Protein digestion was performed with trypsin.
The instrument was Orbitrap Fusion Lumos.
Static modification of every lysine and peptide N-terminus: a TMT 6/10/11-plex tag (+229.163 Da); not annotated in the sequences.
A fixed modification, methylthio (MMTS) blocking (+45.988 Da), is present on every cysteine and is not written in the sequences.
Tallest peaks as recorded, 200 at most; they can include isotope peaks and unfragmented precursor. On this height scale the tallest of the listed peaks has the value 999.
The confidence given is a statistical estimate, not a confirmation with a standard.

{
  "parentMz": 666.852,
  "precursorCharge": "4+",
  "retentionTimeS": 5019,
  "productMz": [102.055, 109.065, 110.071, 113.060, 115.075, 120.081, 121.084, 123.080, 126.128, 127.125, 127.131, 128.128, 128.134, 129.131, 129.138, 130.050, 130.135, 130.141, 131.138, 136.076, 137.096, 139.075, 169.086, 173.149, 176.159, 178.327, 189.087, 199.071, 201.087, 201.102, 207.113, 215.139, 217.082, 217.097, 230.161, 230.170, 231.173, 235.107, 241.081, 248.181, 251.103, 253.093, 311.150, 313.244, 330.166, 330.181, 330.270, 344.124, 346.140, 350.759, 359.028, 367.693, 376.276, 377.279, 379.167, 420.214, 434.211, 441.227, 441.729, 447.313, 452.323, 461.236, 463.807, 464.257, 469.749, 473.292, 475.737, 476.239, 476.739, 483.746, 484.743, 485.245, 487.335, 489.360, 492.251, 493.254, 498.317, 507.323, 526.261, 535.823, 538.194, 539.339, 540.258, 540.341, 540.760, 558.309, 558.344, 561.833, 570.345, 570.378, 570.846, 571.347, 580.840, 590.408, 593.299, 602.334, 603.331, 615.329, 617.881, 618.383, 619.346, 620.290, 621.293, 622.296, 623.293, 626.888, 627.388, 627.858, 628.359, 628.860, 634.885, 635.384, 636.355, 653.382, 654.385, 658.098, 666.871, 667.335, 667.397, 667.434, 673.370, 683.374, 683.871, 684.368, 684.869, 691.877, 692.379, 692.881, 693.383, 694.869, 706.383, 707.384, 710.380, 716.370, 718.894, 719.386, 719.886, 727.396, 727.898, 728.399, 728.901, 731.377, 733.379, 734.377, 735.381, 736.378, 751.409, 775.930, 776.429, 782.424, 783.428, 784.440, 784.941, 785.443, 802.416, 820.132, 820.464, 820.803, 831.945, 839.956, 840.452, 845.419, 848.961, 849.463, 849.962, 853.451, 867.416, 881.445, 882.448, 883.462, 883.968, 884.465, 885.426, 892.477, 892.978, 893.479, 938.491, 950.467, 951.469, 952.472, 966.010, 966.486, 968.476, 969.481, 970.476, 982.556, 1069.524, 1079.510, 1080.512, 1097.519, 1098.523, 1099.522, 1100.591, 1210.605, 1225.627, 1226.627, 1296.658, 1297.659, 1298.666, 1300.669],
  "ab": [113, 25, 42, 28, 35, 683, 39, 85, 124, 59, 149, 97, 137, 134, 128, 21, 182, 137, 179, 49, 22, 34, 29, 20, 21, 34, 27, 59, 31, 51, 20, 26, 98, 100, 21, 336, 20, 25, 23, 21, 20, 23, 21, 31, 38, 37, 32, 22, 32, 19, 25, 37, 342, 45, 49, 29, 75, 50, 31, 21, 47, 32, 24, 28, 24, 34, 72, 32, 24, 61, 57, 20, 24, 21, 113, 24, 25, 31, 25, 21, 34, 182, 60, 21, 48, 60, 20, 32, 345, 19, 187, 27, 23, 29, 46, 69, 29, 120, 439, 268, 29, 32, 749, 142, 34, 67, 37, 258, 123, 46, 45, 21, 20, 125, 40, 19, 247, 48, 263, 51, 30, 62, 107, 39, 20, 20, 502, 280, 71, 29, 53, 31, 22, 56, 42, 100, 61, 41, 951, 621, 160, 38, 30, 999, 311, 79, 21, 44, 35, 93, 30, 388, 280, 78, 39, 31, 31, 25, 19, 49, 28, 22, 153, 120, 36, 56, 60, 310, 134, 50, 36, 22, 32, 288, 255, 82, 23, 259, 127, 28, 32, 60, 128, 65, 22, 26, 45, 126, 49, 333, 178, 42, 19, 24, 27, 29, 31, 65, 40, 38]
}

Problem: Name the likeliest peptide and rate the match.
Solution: CLELFSELAEDKENYK [99%]

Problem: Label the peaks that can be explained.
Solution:
* 376.276 = y1
* 539.339 = y2
* 653.382 = y3
* 782.424 = y4
* 570.345 = y5++
* 627.858 = y6++
* 692.379 = y7++
* 727.898 = y8++
* 784.440 = y9++
* 848.961 = y10++
* 892.477 = y11++
* 966.010 = y12++
* 379.167 = b1
* 492.251 = b2
* 621.293 = b3
* 734.377 = b4
* 881.445 = b5
* 968.476 = b6
* 1097.519 = b7
* 1210.605 = b8
* 636.355 = y3-NH3
* 561.833 = y5-NH3++
* 619.346 = y6-NH3++
* 683.374 = y7-H2O++
* 683.871 = y7-NH3++
* 718.894 = y8-H2O++
* 719.386 = y8-NH3++
* 775.930 = y9-NH3++
* 839.956 = y10-H2O++
* 716.370 = b4-H2O
* 950.467 = b6-H2O
* 1079.510 = b7-H2O
* 464.257 = a2
* 593.299 = a3
* 706.383 = a4
* 853.451 = a5
* 1069.524 = a7
* 189.087 = internal-SE-CO
* 199.071 = internal-SE-H2O
* 201.087 = internal-AE
* 207.113 = internal-FS-CO
* 217.082 = internal-SE
* 217.097 = internal-FS-H2O
* 235.107 = internal-FS
* 330.166 = internal-SEL
* 473.292 = internal-DK
* 602.334 = internal-EDK
* 673.370 = internal-AEDK
* 731.377 = internal-EDKE
* 102.055 = immonium E
* 120.081 = immonium F
* 136.076 = immonium Y
* 230.170 = intact tag
* 126.128 = reporter ion
* 127.125 = reporter ion
* 127.131 = reporter ion
* 128.128 = reporter ion
* 128.134 = reporter ion
* 129.131 = reporter ion
* 129.138 = reporter ion
* 130.135 = reporter ion
* 130.141 = reporter ion
* 131.138 = reporter ion
* 121.084 = immonium F M+1
* 231.173 = intact tag M+1
* 377.279 = y1 M+1
* 493.254 = b2 M+1
* 540.341 = y2 M+1
* 570.846 = y5++ M+1
* 571.347 = y5++ M+2
* 622.296 = b3 M+1
* 628.359 = y6++ M+1
* 628.860 = y6++ M+2
* 654.385 = y3 M+1
* 684.368 = y7-NH3++ M+1
* 684.869 = y7-NH3++ M+2
* 692.881 = y7++ M+1
* 693.383 = y7++ M+2
* 707.384 = a4 M+1
* 719.886 = y8-NH3++ M+1
* 728.399 = y8++ M+1
* 728.901 = y8++ M+2
* 735.381 = b4 M+1
* 736.378 = b4 M+2
* 776.429 = y9-NH3++ M+1
* 783.428 = y4 M+1
* 784.941 = y9++ M+1
* 785.443 = y9++ M+2
* 840.452 = y10-H2O++ M+1
* 849.463 = y10++ M+1
* 849.962 = y10++ M+2
* 882.448 = b5 M+1
* 892.978 = y11++ M+1
* 893.479 = y11++ M+2
* 951.469 = b6-H2O M+1
* 952.472 = b6-H2O M+2
* 969.481 = b6 M+1
* 970.476 = b6 M+2
* 1080.512 = b7-H2O M+1
* 1098.523 = b7 M+1
* 1099.522 = b7 M+2

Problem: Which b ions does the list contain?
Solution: b1, b2, b3, b4, b5, b6, b7 and b8.

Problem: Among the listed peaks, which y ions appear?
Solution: y1, y2, y3, y4, y5, y6, y7, y8, y9, y10, y11 and y12.